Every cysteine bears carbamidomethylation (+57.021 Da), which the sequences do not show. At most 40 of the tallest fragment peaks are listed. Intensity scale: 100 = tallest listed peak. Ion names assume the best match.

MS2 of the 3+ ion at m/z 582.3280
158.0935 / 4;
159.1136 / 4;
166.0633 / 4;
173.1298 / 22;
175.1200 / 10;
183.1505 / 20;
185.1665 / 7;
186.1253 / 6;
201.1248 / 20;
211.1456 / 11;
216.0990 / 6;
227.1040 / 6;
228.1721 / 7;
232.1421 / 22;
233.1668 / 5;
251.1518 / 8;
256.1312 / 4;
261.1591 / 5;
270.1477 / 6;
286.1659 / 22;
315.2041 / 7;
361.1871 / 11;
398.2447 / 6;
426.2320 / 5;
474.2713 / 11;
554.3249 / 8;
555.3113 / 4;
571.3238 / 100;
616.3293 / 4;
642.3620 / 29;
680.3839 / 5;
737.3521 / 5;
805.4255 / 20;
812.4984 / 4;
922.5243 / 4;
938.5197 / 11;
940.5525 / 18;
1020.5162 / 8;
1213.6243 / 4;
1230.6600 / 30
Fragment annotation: 175.1200 [y1 +R], 232.1421 [y2 +G], 361.1871 [y3 +E], 474.2713 [y4 +I], 571.3238 [y5 +P], 286.1659 [y5^2+], 642.3620 [y6 +A], 805.4255 [y7 +Y], 1020.5162 [y9 +SQ], 1230.6600 [y11 +PL], 201.1248 [b2 +IS], 812.4984 [b8], 940.5525 [b9 +Q], 158.0935 [y1-NH3], 1213.6243 [y11-NH3], 270.1477 [b3-H2O], 173.1298 [a2], 183.1505 [int PL-CO], 211.1456 [int PL], 216.0990 [int SQ], 228.1721 [int VK], 315.2041 [int SVK]
Peptide matches:
- ISSVKPLSQYAPIEGR | 0.99
Calculated monoisotopic mass: 1743.9519 Da; Share of listed intensity explained: 80%; Bonds covered: 11 of 15; Order not fixed by the main ion series: I1-S2, S3-K5, P6-L7

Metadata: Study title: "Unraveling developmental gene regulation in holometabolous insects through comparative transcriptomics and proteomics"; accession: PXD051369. The sample is from Bombyx mori. Experimental condition: material: whole animal; time: egg, freshly laid (white); stage: egg. The protease used was trypsin. Mass spectrometer: Orbitrap Exploris 480. Fragmentation method: HCD.